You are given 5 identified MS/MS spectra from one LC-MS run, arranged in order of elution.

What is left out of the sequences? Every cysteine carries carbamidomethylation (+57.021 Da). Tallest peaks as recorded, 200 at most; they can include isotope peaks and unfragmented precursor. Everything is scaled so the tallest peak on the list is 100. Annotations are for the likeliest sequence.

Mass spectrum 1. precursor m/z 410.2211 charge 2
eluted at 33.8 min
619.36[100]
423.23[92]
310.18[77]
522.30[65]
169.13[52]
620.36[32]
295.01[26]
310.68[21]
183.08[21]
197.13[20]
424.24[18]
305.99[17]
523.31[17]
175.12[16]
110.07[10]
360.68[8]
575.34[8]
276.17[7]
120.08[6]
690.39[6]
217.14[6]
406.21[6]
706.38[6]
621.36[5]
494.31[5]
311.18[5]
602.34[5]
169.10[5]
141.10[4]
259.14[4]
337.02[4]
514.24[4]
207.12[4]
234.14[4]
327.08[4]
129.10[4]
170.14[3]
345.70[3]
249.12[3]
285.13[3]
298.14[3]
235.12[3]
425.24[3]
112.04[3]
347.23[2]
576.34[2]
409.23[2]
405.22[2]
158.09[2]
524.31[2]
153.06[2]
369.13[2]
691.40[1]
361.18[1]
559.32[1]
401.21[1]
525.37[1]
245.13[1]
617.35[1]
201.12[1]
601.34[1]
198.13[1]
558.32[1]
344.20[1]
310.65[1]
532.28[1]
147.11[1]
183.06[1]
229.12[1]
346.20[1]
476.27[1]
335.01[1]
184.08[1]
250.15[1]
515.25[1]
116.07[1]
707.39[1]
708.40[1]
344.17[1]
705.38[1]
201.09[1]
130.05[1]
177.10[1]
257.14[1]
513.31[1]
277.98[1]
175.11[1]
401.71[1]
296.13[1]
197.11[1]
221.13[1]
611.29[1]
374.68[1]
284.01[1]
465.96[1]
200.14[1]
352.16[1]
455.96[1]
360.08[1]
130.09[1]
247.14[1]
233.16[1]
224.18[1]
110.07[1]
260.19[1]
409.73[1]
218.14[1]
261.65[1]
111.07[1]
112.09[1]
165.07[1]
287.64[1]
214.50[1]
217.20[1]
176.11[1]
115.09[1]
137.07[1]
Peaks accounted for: y1 at 175.12, y2 at 276.17, y3 at 423.23, y4 at 522.30, y4++ at 261.65, y5 at 619.36, y5++ at 310.18, y6 at 690.39, y6++ at 345.70, b1 at 130.05, b2 at 201.09, b3 at 298.14, y1-NH3 at 158.09, y2-NH3 at 259.14, y3-NH3 at 406.21, y5-H2O at 601.34, y5-NH3 at 602.34, b2-H2O at 183.08, precursor-H2O++ at 401.21, internal AP-CO at 141.10, internal AP at 169.10, internal PV-CO at 169.13, internal PV at 197.13, internal FT-CO at 221.13, internal FT at 249.12, internal PVF at 344.20, imm R-NH3 at 112.09, imm F at 120.08, internal PV-CO isotope at 170.14, b2-H2O isotope at 184.08, internal PV isotope at 198.13, y5++ isotope at 310.68, y5++ 2nd isotope at 311.18, y6++ isotope at 346.20, precursor-H2O++ isotope at 401.71, y3 isotope at 424.24, y3 2nd isotope at 425.24, y4 isotope at 523.31, y4 2nd isotope at 524.31, y5 isotope at 620.36, y5 2nd isotope at 621.36, y6 isotope at 691.40
Rank 1: (ac)-SAPVFTR
Match probability: 0.99
Mods: acetylation on the N-terminus
Chemical formula: C37H58N10O11
Calculated mass: 818.4287 Da
Precursor error: -1.2 ppm
Intensity explained: 78%

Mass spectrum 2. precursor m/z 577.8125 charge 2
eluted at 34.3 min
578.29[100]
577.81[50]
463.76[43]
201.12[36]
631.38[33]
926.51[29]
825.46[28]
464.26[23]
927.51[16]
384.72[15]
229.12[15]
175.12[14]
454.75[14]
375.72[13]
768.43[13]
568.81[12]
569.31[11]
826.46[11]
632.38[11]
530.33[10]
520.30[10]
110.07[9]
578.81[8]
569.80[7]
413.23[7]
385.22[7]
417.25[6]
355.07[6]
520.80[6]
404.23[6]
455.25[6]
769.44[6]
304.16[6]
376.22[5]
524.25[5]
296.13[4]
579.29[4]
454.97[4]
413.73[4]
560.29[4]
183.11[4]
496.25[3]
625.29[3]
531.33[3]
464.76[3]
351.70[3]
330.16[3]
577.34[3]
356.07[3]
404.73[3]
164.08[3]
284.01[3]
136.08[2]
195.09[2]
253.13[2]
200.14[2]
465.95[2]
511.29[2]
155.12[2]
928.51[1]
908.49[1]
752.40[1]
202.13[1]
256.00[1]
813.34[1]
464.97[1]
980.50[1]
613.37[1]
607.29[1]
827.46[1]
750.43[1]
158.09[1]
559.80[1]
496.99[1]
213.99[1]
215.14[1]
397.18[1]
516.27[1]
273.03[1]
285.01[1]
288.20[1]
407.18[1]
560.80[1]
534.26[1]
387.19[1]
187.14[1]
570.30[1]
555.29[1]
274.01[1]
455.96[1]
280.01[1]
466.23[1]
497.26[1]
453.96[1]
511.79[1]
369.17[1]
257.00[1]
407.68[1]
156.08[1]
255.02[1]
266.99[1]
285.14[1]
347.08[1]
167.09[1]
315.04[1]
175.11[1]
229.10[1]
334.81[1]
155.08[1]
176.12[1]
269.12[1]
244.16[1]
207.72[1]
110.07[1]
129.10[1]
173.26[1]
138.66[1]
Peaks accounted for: y1 at 175.12, y2 at 304.16, y3 at 417.25, y4 at 530.33, y5 at 631.38, y6 at 768.43, y6++ at 384.72, y7 at 825.46, y7++ at 413.23, y8 at 926.51, y8++ at 463.76, y9++ at 520.30, b2 at 229.12, b3 at 330.16, b4 at 387.19, b5 at 524.25, b6 at 625.29, b9 at 980.50, y1-NH3 at 158.09, y5-H2O at 613.37, y6-H2O at 750.43, y6-H2O++ at 375.72, y7-H2O++ at 404.23, y8-H2O at 908.49, y8-H2O++ at 454.75, y9-H2O++ at 511.29, b4-H2O at 369.17, b6-H2O at 607.29, a2 at 201.12, a5 at 496.25, precursor-H2O++ at 568.81, precursor++ at 577.81, internal GH-CO at 167.09, internal IT-CO at 187.14, internal GH at 195.09, internal IT at 215.14, internal TGH at 296.13, internal TGHT at 397.18, imm H at 110.07, y1 isotope at 176.12, a2 isotope at 202.13, y6-H2O++ isotope at 376.22, y6++ isotope at 385.22, y7-H2O++ isotope at 404.73, y7++ isotope at 413.73, y8-H2O++ isotope at 455.25, y8++ isotope at 464.26, y8++ 2nd isotope at 464.76, a5 isotope at 497.26, y9-H2O++ isotope at 511.79, y9++ isotope at 520.80, precursor-H2O++ isotope at 569.31, y5 isotope at 632.38, y6 isotope at 769.44, y7 isotope at 826.46, y7 2nd isotope at 827.46, y8 isotope at 927.51, y8 2nd isotope at 928.51
Rank 1: N(deam)ITGHTLLER
Match probability: 0.99
Mods: deamidation on N1
Chemical formula: C49H83N15O17
Calculated mass: 1153.6091 Da
Precursor error: +1.1 ppm
Intensity explained: 72%

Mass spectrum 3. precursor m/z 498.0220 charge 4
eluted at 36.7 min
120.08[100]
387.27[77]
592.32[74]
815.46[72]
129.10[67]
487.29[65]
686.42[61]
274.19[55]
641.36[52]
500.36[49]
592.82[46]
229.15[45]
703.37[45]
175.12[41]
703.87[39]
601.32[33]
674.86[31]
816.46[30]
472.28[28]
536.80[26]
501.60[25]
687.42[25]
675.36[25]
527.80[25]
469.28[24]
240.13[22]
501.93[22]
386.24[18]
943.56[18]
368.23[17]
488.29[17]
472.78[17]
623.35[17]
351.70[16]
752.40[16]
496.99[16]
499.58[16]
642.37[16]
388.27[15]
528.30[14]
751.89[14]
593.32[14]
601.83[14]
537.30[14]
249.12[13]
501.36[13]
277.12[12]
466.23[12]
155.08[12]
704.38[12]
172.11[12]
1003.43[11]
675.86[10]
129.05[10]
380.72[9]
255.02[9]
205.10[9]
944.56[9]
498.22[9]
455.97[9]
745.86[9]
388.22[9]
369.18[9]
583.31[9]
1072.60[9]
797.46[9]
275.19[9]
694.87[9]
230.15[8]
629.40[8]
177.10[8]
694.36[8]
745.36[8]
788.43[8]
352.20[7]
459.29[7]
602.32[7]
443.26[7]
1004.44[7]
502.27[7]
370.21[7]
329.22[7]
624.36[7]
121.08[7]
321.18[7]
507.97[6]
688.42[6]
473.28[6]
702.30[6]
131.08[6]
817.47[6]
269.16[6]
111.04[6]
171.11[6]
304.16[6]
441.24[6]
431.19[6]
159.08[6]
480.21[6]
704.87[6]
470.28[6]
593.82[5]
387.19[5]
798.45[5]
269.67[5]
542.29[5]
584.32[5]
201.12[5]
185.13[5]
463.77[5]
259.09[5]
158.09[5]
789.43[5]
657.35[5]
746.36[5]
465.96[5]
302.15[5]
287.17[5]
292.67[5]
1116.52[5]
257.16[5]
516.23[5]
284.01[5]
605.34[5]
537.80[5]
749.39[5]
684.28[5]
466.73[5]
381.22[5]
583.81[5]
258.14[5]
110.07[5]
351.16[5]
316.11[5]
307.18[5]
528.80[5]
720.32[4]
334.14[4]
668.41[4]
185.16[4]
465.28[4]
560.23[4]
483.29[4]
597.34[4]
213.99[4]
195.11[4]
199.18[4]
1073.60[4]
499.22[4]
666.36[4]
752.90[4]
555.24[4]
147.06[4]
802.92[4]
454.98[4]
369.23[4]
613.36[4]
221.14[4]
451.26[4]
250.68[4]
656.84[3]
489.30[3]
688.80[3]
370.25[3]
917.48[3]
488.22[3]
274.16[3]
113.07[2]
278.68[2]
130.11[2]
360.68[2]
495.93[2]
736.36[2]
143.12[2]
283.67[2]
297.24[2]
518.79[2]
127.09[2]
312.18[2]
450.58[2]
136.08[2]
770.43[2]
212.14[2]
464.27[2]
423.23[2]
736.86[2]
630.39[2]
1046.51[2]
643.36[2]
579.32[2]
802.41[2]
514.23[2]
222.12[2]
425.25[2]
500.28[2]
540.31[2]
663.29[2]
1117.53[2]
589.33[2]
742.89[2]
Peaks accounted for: y1 at 175.12, y2 at 274.19, y3 at 387.27, y4 at 500.36, y4++ at 250.68, y5 at 629.40, y6 at 686.42, y7 at 815.46, y8 at 943.56, y8++ at 472.28, y9 at 1072.60, y9++ at 536.80, y10++ at 601.32, y11++ at 674.86, y12++ at 703.37, y13++ at 751.89, y13+++ at 501.60, b2 at 159.08, b3 at 287.17, b4 at 386.24, b5 at 487.29, b6++ at 292.67, b7 at 641.36, b7++ at 321.18, b8 at 788.43, b9 at 917.48, b10 at 1046.51, b14++ at 745.36, y1-NH3 at 158.09, y2-NH3 at 257.16, y3-NH3 at 370.25, y6-H2O at 668.41, y8-NH3++ at 463.77, y9-H2O++ at 527.80, y10-H2O++ at 592.32, y12-H2O++ at 694.36, y13-H2O++ at 742.89, b3-H2O at 269.16, b4-H2O at 368.23, b5-H2O at 469.28, b6-H2O++ at 283.67, b7-H2O at 623.35, b7-H2O++ at 312.18, b8-H2O at 770.43, b14-H2O++ at 736.36, a2 at 131.08, a5 at 459.29, a7 at 613.36, internal PG-CO at 127.09, internal PG at 155.08, internal GF-CO at 177.10, internal VT at 201.12, internal GF at 205.10, internal TK-H2O at 212.14, internal TK at 230.15, internal EK-H2O at 240.13, internal FE-CO at 249.12, internal EK at 258.14, internal EE at 259.09, internal FE at 277.12, internal PGF at 302.15, internal EGE at 316.11, internal GFE at 334.14, internal EEK-H2O at 369.18, internal EEK at 387.19, internal PGFE at 431.19, internal EEKE at 516.23, internal PGFEE at 560.23, imm F at 120.08, imm F isotope at 121.08, y2 isotope at 275.19, y3 isotope at 388.27, y8-NH3++ isotope at 464.27, b5-H2O isotope at 470.28, y8++ isotope at 472.78, y8++ 2nd isotope at 473.28, b5 isotope at 488.29, b5 2nd isotope at 489.30, y4 isotope at 501.36, y13+++ isotope at 501.93, y13+++ 2nd isotope at 502.27, y9-H2O++ isotope at 528.30, y9-H2O++ 2nd isotope at 528.80, y9++ isotope at 537.30, y9++ 2nd isotope at 537.80, y10-H2O++ isotope at 592.82, y10-H2O++ 2nd isotope at 593.32, y10-H2O++ 3rd isotope at 593.82, y10++ isotope at 601.83, b7-H2O isotope at 624.36, b7 isotope at 642.37, y11++ isotope at 675.36, y11++ 2nd isotope at 675.86, y6 isotope at 687.42, y6 2nd isotope at 688.42, y12++ isotope at 703.87, y12++ 2nd isotope at 704.38, b14-H2O++ isotope at 736.86, b14++ isotope at 745.86, b14++ 2nd isotope at 746.36, y13++ isotope at 752.40, b8 isotope at 789.43, y7 isotope at 816.46, y7 2nd isotope at 817.47, y8 isotope at 944.56, y9 isotope at 1073.60
Rank 1: GTKVTPGFEEKEGELLVR
Match probability: 0.99
Mods: none
Chemical formula: C88H145N23O29
Calculated mass: 1988.0579 Da
Precursor error: +0.5 ppm
Intensity explained: 74%

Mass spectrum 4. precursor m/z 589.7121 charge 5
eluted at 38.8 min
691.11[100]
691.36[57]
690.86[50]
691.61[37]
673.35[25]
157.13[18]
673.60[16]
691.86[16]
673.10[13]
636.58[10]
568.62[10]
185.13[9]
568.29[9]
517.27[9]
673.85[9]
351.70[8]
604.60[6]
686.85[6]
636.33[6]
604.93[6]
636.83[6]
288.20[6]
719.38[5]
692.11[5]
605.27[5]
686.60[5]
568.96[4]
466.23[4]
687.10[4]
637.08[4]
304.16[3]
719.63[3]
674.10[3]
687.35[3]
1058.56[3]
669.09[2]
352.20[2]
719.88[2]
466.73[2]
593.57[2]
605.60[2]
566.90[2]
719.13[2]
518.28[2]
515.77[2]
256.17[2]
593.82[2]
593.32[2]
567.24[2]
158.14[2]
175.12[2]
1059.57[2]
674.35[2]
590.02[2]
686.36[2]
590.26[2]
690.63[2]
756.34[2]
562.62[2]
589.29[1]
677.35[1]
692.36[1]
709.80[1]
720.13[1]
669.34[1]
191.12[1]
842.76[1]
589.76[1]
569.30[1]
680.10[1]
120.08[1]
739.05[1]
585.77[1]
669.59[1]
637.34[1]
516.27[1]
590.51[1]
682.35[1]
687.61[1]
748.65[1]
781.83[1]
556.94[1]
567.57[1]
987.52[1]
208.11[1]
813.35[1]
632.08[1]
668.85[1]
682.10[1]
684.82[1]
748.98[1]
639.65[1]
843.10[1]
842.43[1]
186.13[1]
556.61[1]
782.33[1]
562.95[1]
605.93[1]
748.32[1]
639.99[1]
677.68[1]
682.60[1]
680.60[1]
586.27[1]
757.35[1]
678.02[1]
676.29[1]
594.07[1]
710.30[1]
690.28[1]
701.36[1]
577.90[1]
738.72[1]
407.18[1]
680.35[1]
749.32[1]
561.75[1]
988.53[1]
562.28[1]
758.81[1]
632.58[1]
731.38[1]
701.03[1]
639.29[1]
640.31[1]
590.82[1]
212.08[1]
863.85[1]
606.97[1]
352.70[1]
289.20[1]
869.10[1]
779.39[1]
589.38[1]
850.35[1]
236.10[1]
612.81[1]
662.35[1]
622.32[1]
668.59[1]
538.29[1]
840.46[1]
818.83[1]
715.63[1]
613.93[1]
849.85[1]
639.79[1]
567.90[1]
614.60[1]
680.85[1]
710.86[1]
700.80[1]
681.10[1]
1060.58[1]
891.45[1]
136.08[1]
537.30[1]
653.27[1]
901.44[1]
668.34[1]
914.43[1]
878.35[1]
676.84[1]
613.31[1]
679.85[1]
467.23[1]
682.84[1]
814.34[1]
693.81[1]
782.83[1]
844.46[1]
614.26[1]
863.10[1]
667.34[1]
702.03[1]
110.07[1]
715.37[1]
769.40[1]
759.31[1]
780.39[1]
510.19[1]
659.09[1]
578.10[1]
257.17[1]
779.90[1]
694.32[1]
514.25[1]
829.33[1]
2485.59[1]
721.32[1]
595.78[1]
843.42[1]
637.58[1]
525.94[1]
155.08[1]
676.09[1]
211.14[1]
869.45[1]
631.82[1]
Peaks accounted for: y1 at 175.12, y4 at 538.29, y5 at 667.34, y9++ at 612.81, y10++ at 690.86, y11++ at 719.38, y13+++ at 568.29, y15+++ at 639.65, y16+++ at 677.35, y17+++ at 701.03, y18+++ at 738.72, b2 at 185.13, b3 at 256.17, b7 at 731.38, b8 at 844.46, y10-NH3++ at 682.35, y11-NH3++ at 710.86, y12-NH3++ at 779.39, a2 at 157.13, imm H at 110.07, imm F at 120.08, imm Y at 136.08, a2 isotope at 158.14, b2 isotope at 186.13, b3 isotope at 257.17, y13+++ isotope at 568.62, y13+++ 2nd isotope at 568.96, y13+++ 3rd isotope at 569.30, y9++ isotope at 613.31, y15+++ isotope at 639.99, y16+++ isotope at 677.68, y16+++ 2nd isotope at 678.02, y10-NH3++ isotope at 682.84, y10++ isotope at 691.36, y10++ 2nd isotope at 691.86, y10++ 3rd isotope at 692.36, y17+++ isotope at 701.36, y11++ isotope at 719.88, y18+++ isotope at 739.05
Rank 1: ALAFGDRIALVDQHGRHTYRELYSR
Match probability: 0.90
Mods: none
Chemical formula: C130H202N42O37
Calculated mass: 2943.5216 Da
Precursor error: +0.9 ppm
Intensity explained: 33%

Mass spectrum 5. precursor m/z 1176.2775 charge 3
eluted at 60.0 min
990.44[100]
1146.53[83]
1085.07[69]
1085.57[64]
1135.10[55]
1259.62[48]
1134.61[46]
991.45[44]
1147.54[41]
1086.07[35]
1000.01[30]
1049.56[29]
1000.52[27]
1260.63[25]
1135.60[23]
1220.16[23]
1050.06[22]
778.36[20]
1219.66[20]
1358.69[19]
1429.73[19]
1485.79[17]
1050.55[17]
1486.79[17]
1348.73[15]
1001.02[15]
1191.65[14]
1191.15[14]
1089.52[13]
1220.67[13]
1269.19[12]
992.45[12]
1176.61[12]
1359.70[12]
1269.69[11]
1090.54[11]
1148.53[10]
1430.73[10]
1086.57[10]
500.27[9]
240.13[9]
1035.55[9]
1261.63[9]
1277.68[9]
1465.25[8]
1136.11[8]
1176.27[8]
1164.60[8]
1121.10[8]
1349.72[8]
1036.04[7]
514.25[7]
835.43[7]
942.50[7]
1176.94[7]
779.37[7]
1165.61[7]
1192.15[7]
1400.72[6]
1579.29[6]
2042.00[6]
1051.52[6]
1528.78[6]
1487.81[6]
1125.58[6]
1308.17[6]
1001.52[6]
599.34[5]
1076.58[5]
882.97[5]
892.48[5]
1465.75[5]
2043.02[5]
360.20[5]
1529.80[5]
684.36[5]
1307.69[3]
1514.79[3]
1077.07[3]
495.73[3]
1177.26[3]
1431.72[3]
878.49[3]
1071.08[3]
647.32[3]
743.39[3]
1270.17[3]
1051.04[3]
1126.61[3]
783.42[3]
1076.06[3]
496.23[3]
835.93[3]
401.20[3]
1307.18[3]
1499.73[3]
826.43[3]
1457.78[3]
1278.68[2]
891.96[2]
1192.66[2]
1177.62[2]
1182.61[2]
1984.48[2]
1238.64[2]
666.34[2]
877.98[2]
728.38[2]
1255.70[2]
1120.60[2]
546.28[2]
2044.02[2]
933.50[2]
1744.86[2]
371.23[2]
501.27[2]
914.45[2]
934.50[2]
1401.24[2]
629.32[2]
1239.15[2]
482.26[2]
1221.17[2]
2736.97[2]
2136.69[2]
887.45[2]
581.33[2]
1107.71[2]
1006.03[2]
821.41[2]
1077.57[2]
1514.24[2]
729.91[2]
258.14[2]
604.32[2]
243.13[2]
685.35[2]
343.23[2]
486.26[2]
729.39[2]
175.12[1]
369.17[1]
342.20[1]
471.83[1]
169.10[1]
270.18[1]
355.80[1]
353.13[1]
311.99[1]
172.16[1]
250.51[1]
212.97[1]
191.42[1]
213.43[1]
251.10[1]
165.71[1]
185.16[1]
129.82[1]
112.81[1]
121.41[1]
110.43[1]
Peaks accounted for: y1 at 175.12, y3 at 360.20, y4 at 546.28, y5 at 647.32, y6 at 778.36, y8 at 990.44, y8++ at 495.73, y9 at 1089.52, y10 at 1146.53, y11 at 1259.62, y12 at 1358.69, y13 at 1429.73, y14 at 1528.78, y16 at 1744.86, y21++ at 1125.58, y23++ at 1238.64, y24++ at 1307.18, b3 at 258.14, b4 at 371.23, b5 at 500.27, b6 at 599.34, b7 at 728.38, b8 at 914.45, b9 at 1051.52, b10 at 1164.60, b11 at 1277.68, b12 at 1348.73, b13 at 1485.79, b13++ at 743.39, b15++ at 835.43, b17++ at 942.50, b18++ at 1000.01, b19++ at 1049.56, b20++ at 1085.07, b21++ at 1134.61, b22++ at 1191.15, b23++ at 1219.66, b24++ at 1269.19, y5-H2O at 629.32, b2-H2O at 169.10, b3-H2O at 240.13, b5-H2O at 482.26, b6-H2O at 581.33, b15-H2O++ at 826.43, b16-H2O++ at 882.97, b17-H2O++ at 933.50, b20-H2O++ at 1076.06, a13 at 1457.78, precursor+++ at 1176.27, internal LE at 243.13, internal VAV at 270.18, internal LEV at 342.20, internal SALE at 401.20, internal PSITD at 514.25, y8++ isotope at 496.23, b5 isotope at 501.27, b7 isotope at 729.39, y6 isotope at 779.37, b15++ isotope at 835.93, y8 isotope at 991.45, y8 2nd isotope at 992.45, b18++ isotope at 1000.52, b18++ 2nd isotope at 1001.02, b18++ 3rd isotope at 1001.52, b19++ isotope at 1050.06, b20++ isotope at 1085.57, b20++ 2nd isotope at 1086.07, b20++ 3rd isotope at 1086.57, b21++ isotope at 1135.10, b21++ 2nd isotope at 1135.60, b21++ 3rd isotope at 1136.11, y10 isotope at 1147.54, y10 2nd isotope at 1148.53, b10 isotope at 1165.61, precursor+++ isotope at 1176.61, precursor+++ 2nd isotope at 1176.94, b22++ isotope at 1191.65, b22++ 2nd isotope at 1192.15, b23++ isotope at 1220.16, b23++ 2nd isotope at 1220.67, b23++ 3rd isotope at 1221.17, y23++ isotope at 1239.15, y11 isotope at 1260.63, y11 2nd isotope at 1261.63, b24++ isotope at 1269.69, b11 isotope at 1278.68, y12 isotope at 1359.70, y13 isotope at 1430.73, b13 isotope at 1486.79
Rank 1: VSALEVEWHLLAHPSITDVAVIGVPDMTWGQR
Match probability: 0.99
Mods: none
Chemical formula: C160H248N42O46S
Calculated mass: 3525.8079 Da
Precursor error: +0.8 ppm
Intensity explained: 84%

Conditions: Sample species: Homo sapiens. For digestion, trypsin was used. Fragmentation = HCD.